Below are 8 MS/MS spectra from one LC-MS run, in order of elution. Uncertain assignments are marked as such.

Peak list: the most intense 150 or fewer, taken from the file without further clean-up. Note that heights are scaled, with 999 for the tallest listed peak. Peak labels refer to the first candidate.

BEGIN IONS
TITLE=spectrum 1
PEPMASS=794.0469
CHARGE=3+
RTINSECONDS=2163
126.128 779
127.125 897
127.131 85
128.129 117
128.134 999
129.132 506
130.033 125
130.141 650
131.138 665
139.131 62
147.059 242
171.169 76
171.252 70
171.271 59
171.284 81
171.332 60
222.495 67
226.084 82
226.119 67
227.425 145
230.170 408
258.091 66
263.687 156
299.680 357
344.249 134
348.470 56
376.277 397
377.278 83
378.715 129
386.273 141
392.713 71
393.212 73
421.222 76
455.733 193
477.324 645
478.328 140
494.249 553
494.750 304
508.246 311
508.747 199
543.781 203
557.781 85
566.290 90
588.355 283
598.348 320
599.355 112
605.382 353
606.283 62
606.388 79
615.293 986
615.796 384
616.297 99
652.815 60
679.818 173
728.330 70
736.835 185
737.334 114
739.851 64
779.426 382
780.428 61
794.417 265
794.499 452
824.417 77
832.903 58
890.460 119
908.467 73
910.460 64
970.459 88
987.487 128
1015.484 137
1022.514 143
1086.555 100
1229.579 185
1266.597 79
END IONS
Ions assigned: tag reporter (126.128) | tag reporter (127.125) | tag reporter (127.131) | tag reporter (128.129) | tag reporter (128.134) | tag reporter (129.132) | tag reporter (130.141) | tag reporter (131.138) | intact tag (230.170) | b3 2+ (299.680) | y1 (376.277) | y1 isotope (377.278) | b1 (386.273) | b5 2+ (392.713) | b6 2+ (421.222) | y2 (477.324) | y2 isotope (478.328) | b7 2+ (508.246) | b7 2+ isotope (508.747) | b8 2+ (557.781) | y3-NH3 (588.355) | b3 (598.348) | b3 isotope (599.355) | y3 (605.382) | b9-H2O 2+ (606.283) | y3 isotope (606.388) | b9 2+ (615.293) | b9 2+ isotope (615.796) | b9 2+ 2nd isotope (616.297) | b10 2+ (679.818) | b11-NH3 2+ (728.330) | b11 2+ (736.835) | b11 2+ isotope (737.334) | y4 (779.426) | y4 isotope (780.428) | b6-NH3 (824.417) | y5-H2O (890.460) | y5 (908.467) | a7 (987.487) | b7 (1015.484) | y6 (1022.514) | b9 (1229.579) | y8 (1266.597)
Sequence: [+229.1629]-RPDGEGC[+71.0371]VDENEC[+71.0371]QTK[+229.1629] (confidence 90%)

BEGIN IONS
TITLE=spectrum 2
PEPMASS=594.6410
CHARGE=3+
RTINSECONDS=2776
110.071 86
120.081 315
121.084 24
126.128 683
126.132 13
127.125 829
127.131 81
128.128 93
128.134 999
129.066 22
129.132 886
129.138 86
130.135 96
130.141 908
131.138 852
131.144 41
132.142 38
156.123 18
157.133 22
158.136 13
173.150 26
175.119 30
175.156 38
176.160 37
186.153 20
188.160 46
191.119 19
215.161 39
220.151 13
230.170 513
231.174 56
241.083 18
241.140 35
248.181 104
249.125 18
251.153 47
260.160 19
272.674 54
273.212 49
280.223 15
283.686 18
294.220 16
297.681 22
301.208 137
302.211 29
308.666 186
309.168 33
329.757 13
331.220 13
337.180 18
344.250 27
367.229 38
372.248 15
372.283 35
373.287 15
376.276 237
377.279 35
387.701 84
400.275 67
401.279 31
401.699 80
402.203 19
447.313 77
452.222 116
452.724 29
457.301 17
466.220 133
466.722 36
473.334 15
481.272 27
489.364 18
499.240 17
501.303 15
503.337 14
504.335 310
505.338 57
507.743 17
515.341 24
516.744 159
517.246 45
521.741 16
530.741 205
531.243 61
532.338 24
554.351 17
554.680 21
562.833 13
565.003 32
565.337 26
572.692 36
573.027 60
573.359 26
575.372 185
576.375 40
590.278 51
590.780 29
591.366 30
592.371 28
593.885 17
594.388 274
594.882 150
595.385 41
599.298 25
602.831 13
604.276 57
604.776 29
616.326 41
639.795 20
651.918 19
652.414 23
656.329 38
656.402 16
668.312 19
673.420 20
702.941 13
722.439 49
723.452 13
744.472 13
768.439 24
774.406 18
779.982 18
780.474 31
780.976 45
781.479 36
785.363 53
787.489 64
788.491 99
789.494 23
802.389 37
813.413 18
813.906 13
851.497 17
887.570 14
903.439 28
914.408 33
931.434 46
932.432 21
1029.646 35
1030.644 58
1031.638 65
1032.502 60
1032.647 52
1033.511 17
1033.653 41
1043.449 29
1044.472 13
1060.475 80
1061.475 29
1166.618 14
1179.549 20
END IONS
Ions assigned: imm(F) (120.081) | imm(F) isotope (121.084) | tag reporter (126.128) | tag reporter (126.132) | tag reporter (127.125) | tag reporter (127.131) | tag reporter (128.128) | tag reporter (128.134) | internal AG (129.066) | tag reporter (129.132) | tag reporter (129.138) | tag reporter (130.135) | tag reporter (130.141) | tag reporter (131.138) | tag reporter (131.144) | tag reporter isotope (132.142) | intact tag (230.170) | intact tag isotope (231.174) | b2 2+ (251.153) | b3 2+ (308.666) | b3 2+ isotope (309.168) | b4 2+ (337.180) | y1 (376.276) | y1 isotope (377.279) | b5 2+ (401.699) | b5 2+ isotope (402.203) | y2 (447.313) | b6 2+ (466.220) | b6 2+ isotope (466.722) | b2 (501.303) | y3 (504.335) | y3 isotope (505.338) | b7-H2O 2+ (521.741) | b7 2+ (530.741) | b7 2+ isotope (531.243) | y4 (575.372) | y4 isotope (576.375) | b3-NH3 (599.298) | b8 2+ (604.276) | b8 2+ isotope (604.776) | b3 (616.326) | b9 2+ (639.795) | y5 (722.439) | b5-NH3 (785.363) | b5 (802.389) | a6 (903.439) | b6-NH3 (914.408) | b6 (931.434) | b6 isotope (932.432) | b7-NH3 (1043.449) | b7 (1060.475) | b7 isotope (1061.475)
Sequence: [TMT6plex]-RDDGEEEFAGAK[TMT6plex] (confidence 99%)

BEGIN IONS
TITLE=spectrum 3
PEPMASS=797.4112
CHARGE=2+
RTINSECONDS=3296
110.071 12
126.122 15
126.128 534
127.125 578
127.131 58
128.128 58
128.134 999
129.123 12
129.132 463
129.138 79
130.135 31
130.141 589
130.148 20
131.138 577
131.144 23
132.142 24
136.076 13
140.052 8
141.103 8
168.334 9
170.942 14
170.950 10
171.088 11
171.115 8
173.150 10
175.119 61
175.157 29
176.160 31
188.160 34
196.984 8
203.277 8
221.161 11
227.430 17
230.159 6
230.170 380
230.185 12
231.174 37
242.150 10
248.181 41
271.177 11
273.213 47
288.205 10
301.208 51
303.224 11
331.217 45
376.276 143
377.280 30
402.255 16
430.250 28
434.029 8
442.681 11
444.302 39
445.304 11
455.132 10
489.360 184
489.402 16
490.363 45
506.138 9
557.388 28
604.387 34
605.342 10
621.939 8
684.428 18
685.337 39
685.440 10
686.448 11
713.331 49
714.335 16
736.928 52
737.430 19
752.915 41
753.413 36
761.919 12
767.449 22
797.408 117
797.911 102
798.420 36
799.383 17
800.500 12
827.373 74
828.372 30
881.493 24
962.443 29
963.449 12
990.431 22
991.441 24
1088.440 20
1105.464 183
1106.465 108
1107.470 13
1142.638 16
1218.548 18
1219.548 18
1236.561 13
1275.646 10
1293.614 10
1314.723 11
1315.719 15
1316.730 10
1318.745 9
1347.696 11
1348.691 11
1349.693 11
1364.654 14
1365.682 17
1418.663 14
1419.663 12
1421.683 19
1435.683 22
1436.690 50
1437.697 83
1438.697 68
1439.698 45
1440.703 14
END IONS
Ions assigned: tag reporter (126.122) | tag reporter (126.128) | tag reporter (127.125) | tag reporter (127.131) | tag reporter (128.128) | tag reporter (128.134) | tag reporter (129.132) | tag reporter (129.138) | tag reporter (130.135) | tag reporter (130.141) | tag reporter (130.148) | tag reporter (131.138) | tag reporter (131.144) | tag reporter isotope (132.142) | imm(Y) (136.076) | intact tag (230.170) | intact tag isotope (231.174) | a1 (273.213) | b1 (301.208) | y1 (376.276) | y1 isotope (377.280) | a2 (402.255) | b2 (430.250) | y2 (489.360) | y2 isotope (490.363) | y3 (604.387) | a5 (685.337) | b5 (713.331) | b5 isotope (714.335) | y4 (767.449) | parent 2+ (797.408) | parent 2+ isotope (797.911) | parent 2+ 2nd isotope (798.420) | a6 (799.383) | b6 (827.373) | b6 isotope (828.372) | y5 (881.493) | a7 (962.443) | a7 isotope (963.449) | b7 (990.431) | b7 isotope (991.441) | b8-NH3 (1088.440) | b8 (1105.464) | b8 isotope (1106.465) | b8 2nd isotope (1107.470) | b9 (1218.548) | b9 isotope (1219.548) | y9 (1293.614)
Sequence: [TMT6plex]-AED[Dehydrated]GENYDIK[TMT6plex] (confidence 55%); alternatively [TMT6plex]-AEDGE[Dehydrated]NYDIK[TMT6plex] (confidence 30%)

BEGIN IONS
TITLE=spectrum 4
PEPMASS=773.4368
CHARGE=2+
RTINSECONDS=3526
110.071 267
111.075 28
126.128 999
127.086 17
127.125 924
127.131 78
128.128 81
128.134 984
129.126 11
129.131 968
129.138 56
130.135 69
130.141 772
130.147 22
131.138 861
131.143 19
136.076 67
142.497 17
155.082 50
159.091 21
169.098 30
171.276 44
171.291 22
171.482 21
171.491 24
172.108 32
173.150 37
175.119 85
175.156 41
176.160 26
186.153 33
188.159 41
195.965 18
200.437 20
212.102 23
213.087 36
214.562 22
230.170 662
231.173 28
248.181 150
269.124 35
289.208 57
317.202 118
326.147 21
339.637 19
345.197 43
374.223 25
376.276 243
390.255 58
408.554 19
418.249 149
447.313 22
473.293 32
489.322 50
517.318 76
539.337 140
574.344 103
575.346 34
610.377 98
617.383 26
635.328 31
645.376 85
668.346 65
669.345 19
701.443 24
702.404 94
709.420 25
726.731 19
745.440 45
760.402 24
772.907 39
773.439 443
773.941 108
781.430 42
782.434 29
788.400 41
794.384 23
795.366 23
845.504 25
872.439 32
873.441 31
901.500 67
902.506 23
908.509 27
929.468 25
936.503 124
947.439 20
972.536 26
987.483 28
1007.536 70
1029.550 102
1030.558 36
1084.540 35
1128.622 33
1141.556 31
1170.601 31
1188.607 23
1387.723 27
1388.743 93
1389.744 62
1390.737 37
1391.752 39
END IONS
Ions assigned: tag reporter (126.128) | tag reporter (127.125) | tag reporter (127.131) | tag reporter (128.128) | tag reporter (128.134) | tag reporter (129.126) | tag reporter (129.131) | tag reporter (129.138) | tag reporter (130.135) | tag reporter (130.141) | tag reporter (130.147) | tag reporter (131.138) | tag reporter (131.143) | imm(Y) (136.076) | intact tag (230.170) | intact tag isotope (231.173) | a1 (289.208) | b1 (317.202) | y1 (376.276) | a2 (390.255) | b2 (418.249) | a3 (489.322) | b3 (517.318) | y2 (539.337) | b4 (574.344) | b4 isotope (575.346) | y3 (610.377) | a5 (617.383) | b5 (645.376) | b6 (702.404) | parent 2+ (773.439) | parent 2+ isotope (773.941) | y6 (901.500) | y6 isotope (902.506) | a8 (908.509) | b8 (936.503) | y7 (972.536) | b9 (1007.536) | y8 (1029.550) | y8 isotope (1030.558) | y9 (1128.622) | b10 (1170.601)
Sequence: [TMT6plex]-STVGAGAYAYK[TMT6plex] (confidence 99%)

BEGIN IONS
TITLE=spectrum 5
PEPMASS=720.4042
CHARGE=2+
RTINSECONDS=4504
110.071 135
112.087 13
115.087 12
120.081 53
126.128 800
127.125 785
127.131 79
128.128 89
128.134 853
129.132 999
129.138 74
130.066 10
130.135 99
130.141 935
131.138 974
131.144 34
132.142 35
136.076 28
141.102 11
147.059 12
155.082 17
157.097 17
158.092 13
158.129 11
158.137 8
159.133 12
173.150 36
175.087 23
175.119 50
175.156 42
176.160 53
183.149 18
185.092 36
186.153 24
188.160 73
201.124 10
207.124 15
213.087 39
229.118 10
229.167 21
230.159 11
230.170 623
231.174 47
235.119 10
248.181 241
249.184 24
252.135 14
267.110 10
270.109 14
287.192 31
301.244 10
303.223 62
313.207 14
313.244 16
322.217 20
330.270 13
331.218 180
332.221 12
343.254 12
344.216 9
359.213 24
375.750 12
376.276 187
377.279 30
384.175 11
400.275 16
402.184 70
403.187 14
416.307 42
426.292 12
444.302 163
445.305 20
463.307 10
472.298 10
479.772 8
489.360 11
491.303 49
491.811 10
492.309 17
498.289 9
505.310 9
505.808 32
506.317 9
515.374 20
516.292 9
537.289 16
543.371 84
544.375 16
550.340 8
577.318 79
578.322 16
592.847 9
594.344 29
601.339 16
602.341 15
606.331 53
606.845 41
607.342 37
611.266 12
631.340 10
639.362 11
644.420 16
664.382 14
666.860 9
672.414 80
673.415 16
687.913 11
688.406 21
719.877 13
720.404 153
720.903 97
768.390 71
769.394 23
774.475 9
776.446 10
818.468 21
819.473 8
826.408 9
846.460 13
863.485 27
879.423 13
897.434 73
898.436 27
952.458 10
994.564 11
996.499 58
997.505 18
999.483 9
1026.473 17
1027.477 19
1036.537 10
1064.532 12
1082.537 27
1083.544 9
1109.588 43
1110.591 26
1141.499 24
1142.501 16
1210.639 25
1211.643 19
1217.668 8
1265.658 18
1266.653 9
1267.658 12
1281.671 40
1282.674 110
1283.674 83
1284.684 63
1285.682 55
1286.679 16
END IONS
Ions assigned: tag reporter (126.128) | tag reporter (127.125) | tag reporter (127.131) | tag reporter (128.128) | tag reporter (128.134) | tag reporter (129.132) | tag reporter (129.138) | tag reporter (130.135) | tag reporter (130.141) | tag reporter (131.138) | tag reporter (131.144) | tag reporter isotope (132.142) | intact tag (230.170) | intact tag isotope (231.174) | a1 (303.223) | b1 (331.218) | b1 isotope (332.221) | y1 (376.276) | y1 isotope (377.279) | a2 (416.307) | b2-H2O (426.292) | b2 (444.302) | b2 isotope (445.305) | a3 (515.374) | b3 (543.371) | b3 isotope (544.375) | y2-NH3 (577.318) | y2-NH3 isotope (578.322) | y2 (594.344) | a4 (644.420) | b4 (672.414) | b4 isotope (673.415) | parent 2+ (720.404) | parent 2+ isotope (720.903) | y3 (768.390) | y3 isotope (769.394) | a5 (818.468) | a5 isotope (819.473) | b5 (846.460) | y4-H2O (879.423) | y4 (897.434) | y4 isotope (898.436) | y5 (996.499) | y5 isotope (997.505) | a6 (1036.537) | b6 (1064.532) | y6 (1109.588) | y6 isotope (1110.591)
Sequence: [+229.1629]-TLVEC[+71.0371]W[+31.9898]K[+229.1629] (confidence 40%)

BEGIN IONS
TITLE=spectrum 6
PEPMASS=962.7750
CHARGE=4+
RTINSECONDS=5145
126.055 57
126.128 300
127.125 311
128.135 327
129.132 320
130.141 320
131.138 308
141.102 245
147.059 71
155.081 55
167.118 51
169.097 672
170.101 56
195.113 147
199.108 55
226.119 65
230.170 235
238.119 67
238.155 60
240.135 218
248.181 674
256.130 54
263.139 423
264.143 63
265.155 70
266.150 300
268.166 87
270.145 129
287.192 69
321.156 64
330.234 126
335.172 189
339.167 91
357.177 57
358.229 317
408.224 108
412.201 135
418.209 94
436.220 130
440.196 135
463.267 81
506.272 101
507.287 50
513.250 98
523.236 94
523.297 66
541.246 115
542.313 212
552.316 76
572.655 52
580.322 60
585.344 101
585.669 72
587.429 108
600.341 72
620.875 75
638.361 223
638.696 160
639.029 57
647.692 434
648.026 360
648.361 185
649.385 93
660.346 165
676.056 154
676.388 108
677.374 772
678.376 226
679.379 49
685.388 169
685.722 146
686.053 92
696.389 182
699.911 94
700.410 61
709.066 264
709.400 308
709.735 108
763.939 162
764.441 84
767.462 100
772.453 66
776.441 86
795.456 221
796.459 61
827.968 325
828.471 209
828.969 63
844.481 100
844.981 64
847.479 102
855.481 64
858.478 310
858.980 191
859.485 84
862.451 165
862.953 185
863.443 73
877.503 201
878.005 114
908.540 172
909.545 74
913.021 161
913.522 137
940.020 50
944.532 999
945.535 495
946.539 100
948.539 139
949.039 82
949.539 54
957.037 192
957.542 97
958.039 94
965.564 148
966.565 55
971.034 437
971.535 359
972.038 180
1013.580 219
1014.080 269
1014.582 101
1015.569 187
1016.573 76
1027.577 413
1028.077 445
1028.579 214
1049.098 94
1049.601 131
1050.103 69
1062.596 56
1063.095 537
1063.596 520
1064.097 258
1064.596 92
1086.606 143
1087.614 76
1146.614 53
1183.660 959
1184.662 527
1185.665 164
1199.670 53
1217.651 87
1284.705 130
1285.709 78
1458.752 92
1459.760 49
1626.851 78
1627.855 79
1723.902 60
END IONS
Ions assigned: tag reporter (126.128) | tag reporter (127.125) | tag reporter (128.135) | tag reporter (129.132) | tag reporter (130.141) | tag reporter (131.138) | internal GAP (226.119) | intact tag (230.170) | internal APS-H2O (238.119) | internal PAA (240.135) | internal APS (256.130) | internal APP (266.150) | internal LGP (268.166) | internal TPA (270.145) | internal PSPG (339.167) | internal PAAPA (408.224) | internal PPAC[+71.0371] (440.196) | y5-NH3 (506.272) | y5 (523.297) | internal PPAC[+71.0371]T (541.246) | y6 (580.322) | y7-NH3 (660.346) | y7 (677.374) | y7 isotope (678.376) | y7 2nd isotope (679.379) | y8 (776.441) | y9 (847.479) | y18 2+ (862.451) | y18 2+ isotope (862.953) | y10 (944.532) | y10 isotope (945.535) | y10 2nd isotope (946.539) | y11 (1015.569) | y11 isotope (1016.573) | y12 (1086.606) | y12 isotope (1087.614) | y13 (1183.660) | y13 isotope (1184.662) | y13 2nd isotope (1185.665) | y14 (1284.705) | y14 isotope (1285.709) | y15 (1458.752) | y15 isotope (1459.760) | y17 (1626.851) | y17 isotope (1627.855) | y18 (1723.902)
Sequence: [+229.1629]-ARGAPSPGVLGPHASEPQLAPPAC[+71.0371]TPAAPAVPGPPGPR picked at isotope +2 (confidence 85%)

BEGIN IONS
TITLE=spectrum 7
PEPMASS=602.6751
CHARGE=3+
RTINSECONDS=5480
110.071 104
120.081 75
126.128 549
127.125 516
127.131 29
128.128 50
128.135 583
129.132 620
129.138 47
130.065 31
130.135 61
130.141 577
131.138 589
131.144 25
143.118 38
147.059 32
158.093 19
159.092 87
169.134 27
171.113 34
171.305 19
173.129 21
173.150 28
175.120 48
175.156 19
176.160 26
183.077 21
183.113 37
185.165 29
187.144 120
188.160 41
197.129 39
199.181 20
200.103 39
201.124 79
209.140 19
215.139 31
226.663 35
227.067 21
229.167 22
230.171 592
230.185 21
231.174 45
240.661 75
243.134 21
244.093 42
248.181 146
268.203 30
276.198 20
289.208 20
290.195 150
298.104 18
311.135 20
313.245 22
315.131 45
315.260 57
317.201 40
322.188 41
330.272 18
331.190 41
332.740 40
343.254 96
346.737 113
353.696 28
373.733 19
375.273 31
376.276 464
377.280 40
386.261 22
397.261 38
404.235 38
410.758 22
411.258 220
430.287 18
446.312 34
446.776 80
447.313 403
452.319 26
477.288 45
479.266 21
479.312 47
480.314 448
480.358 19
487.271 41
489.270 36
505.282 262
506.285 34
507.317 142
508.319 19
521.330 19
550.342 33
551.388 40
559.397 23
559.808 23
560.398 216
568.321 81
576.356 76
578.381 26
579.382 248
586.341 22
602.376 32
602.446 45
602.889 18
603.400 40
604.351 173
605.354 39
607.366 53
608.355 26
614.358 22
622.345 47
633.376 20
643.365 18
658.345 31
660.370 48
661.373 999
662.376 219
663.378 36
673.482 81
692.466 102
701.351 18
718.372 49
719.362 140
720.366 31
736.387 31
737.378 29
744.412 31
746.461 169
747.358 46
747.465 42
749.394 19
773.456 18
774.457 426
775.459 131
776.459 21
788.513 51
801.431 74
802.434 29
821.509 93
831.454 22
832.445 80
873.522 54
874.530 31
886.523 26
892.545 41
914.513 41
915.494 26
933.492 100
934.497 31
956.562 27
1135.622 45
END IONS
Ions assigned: tag reporter (126.128) | tag reporter (127.125) | tag reporter (127.131) | tag reporter (128.128) | tag reporter (128.135) | tag reporter (129.132) | tag reporter (129.138) | tag reporter (130.135) | tag reporter (130.141) | tag reporter (131.138) | tag reporter (131.144) | intact tag (230.171) | intact tag isotope (231.174) | a1 (289.208) | b1 (317.201) | y1 (376.276) | y1 isotope (377.280) | b2 (404.235) | a3 (477.288) | b3-H2O (487.271) | b3 (505.282) | b3 isotope (506.285) | y2 (507.317) | y2 isotope (508.319) | a4 (576.356) | b4-H2O (586.341) | b4 (604.351) | b4 isotope (605.354) | y3 (622.345) | a5 (633.376) | b5-H2O (643.365) | b5 (661.373) | b5 isotope (662.376) | b5 2nd isotope (663.378) | y4-H2O (701.351) | y4 (719.362) | y4 isotope (720.366) | a6 (746.461) | a6 isotope (747.465) | b6 (774.457) | b6 isotope (775.459) | b6 2nd isotope (776.459) | y5 (832.445) | b7 (873.522) | b7 isotope (874.530) | y6 (933.492) | y6 isotope (934.497) | b8-H2O (956.562)
Sequence: [TMT6plex]-SSTVGLVTLN[Ammonia-loss]DMK[TMT6plex] (confidence 65%)

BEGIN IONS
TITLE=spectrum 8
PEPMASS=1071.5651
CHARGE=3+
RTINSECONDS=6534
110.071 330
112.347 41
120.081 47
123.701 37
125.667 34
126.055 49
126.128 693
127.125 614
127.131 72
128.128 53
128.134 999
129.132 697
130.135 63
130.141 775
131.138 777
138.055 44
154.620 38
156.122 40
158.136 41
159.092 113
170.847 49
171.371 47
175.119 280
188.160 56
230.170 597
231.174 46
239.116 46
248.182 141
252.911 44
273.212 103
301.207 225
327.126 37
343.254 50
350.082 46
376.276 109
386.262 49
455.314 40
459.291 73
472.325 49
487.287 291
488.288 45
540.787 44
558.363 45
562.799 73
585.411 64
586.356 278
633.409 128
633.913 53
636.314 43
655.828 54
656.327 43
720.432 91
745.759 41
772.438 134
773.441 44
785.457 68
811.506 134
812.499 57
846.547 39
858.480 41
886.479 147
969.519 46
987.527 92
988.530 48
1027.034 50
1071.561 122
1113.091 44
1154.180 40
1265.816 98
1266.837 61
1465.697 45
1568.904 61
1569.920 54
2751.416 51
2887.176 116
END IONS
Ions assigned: imm(H) (110.071) | imm(F) (120.081) | tag reporter (126.128) | tag reporter (127.125) | tag reporter (127.131) | tag reporter (128.128) | tag reporter (128.134) | tag reporter (129.132) | tag reporter (130.135) | tag reporter (130.141) | tag reporter (131.138) | imm(W) (159.092) | y1 (175.119) | intact tag (230.170) | intact tag isotope (231.174) | internal TH (239.116) | a1 (273.212) | b1 (301.207) | a2 (459.291) | y4 (472.325) | b2 (487.287) | b2 isotope (488.288) | a3 (558.363) | b7 2+ (562.799) | y5 (585.411) | b3 (586.356) | y9 2+ (633.409) | y9 2+ isotope (633.913) | b9 2+ (655.828) | b9 2+ isotope (656.327) | y10 2+ (720.432) | b4 (772.438) | b4 isotope (773.441) | y7 (811.506) | a5 (858.480) | b5 (886.479) | b6-H2O (969.519) | b6 (987.527) | b6 isotope (988.530) | y17 2+ (1113.091) | y9 (1265.816) | y11 (1568.904) | y11 isotope (1569.920)
Sequence: [+229.1629]-AWVWNTHADFADEC[+71.0371]PK[+229.1629]PELLAIR picked at isotope +1 (confidence 90%)

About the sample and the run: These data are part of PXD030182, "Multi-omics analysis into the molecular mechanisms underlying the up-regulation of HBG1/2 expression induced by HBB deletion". Species: Homo sapiens. The study asks how homozygous knockout of HBB in the human erythroid progenitor cell line HUDEP2 leads to up-regulation of HBG1/2 (fetal globin). Wild-type and HBB-knockout cells (three biological replicates each) were compared by ATAC-seq, RNA-seq, TMT-labelled proteomics and TiO2-enriched phosphoproteomics. Recorded for this sample: strain: HUDEP2; material: cells; mixed conditions: wild type and HBB knockout. The enzyme used for digestion was trypsin. Recorded with HCD fragmentation (instrument: LTQ Orbitrap).